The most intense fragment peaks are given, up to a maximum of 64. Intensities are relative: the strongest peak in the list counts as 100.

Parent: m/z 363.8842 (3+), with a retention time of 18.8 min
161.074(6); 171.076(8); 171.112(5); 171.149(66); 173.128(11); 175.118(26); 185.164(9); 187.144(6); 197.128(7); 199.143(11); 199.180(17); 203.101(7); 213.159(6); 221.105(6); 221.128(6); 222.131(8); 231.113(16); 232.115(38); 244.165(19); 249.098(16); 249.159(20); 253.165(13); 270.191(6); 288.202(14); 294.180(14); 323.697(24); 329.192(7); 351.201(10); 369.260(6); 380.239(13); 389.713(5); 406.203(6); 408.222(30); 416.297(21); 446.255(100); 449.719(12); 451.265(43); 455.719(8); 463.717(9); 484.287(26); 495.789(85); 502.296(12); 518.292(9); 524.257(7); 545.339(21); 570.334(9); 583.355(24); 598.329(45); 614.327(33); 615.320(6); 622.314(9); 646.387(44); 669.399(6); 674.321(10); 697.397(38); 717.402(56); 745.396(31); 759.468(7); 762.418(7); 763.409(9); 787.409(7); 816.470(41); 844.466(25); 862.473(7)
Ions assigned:
y_2 +FK	294.180
y_3 +G	351.201
y_4 +G	408.222
y_6 +VD	622.314
y_7^2 +R	389.713
y_8^2 +L	446.255
y_9^2 +V	495.789
b_2 +VV	199.143
a_2	171.149
int(VLR)	369.260
int(LRVD)	484.287
Best match: VVLRVDGGFK
Chance of being right: 99%
Molecular formula: C50H84N14O13
Mass error: -3.2 ppm
Intensity explained: 29%
Order not shown by the fragments: V5-D6, F9-K10

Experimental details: Material from Nicotiana benthamiana was analysed. The sample: material: leaf; treatment: vehicle (DMSO). The proteins had been digested by trypsin. Instrument used: Q Exactive. Fragmentation used: HCD.